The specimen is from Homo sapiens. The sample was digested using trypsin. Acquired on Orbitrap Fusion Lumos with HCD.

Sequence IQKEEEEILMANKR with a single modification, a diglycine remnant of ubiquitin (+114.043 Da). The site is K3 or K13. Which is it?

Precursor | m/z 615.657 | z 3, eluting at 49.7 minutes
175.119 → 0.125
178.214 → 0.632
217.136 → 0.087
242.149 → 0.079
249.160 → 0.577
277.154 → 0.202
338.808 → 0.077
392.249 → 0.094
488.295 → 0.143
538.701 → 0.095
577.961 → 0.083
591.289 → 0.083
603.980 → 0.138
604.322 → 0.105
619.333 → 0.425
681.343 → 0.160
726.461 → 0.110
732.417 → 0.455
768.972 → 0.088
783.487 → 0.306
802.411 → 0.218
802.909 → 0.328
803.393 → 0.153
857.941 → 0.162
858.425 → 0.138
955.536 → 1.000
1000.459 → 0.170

ion(s): y5 at 619.333, y6 at 732.417 and b7 at 1000.459 | fits: K3 | does not fit: K13. It sits on K3: IQK(gg)EEEEILMANKR.

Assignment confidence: 0.99
Peak labels: y1 at 175.119, y4 at 488.295, y5 at 619.333, y6 at 732.417, y11 2+ at 681.343, y12 2+ at 802.411, y13 3+ at 577.961, b2 at 242.149, b7 at 1000.459, y12 2+ isotope at 802.909